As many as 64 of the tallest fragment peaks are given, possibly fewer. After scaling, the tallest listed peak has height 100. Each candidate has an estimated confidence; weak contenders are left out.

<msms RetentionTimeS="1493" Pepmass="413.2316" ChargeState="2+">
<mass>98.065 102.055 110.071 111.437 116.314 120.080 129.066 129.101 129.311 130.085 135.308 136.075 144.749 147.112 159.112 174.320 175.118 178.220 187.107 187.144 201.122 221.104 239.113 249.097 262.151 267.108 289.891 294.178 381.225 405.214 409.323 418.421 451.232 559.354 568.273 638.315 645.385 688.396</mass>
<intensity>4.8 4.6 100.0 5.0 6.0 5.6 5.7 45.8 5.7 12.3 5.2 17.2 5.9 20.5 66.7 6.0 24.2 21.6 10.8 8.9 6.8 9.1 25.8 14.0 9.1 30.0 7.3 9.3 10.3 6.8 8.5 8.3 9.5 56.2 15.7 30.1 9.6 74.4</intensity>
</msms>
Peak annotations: 175.118 = y1 +R, 262.151 = y2 +S, 559.354 = y5 +ALL, 688.396 = y6 +E, 267.108 = b2 +HE, 451.232 = b4 +AL, 249.097 = b2-H2O, 239.113 = a2, 201.122 = int LS, 102.055 = immonium E, 110.071 = immonium H
Possible sequences:
1. HEALLSR: almost certain
Molecular formula: C35H60N12O11
Calculated monoisotopic mass: 824.4505 Da
Mass error: -2.2 ppm
Matched intensity: 49%
Order not fixed by the main ion series: A3-L4

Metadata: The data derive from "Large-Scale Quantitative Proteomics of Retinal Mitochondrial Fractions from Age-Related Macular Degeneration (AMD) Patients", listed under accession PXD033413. Derived from Homo sapiens. Recorded for this sample: material: retinal pigment epithelium, organelle-enriched fraction; clinical group: early AMD (Minnesota Grading System stage 2). The peptides result from digestion with trypsin. Data acquired on Orbitrap Fusion Lumos.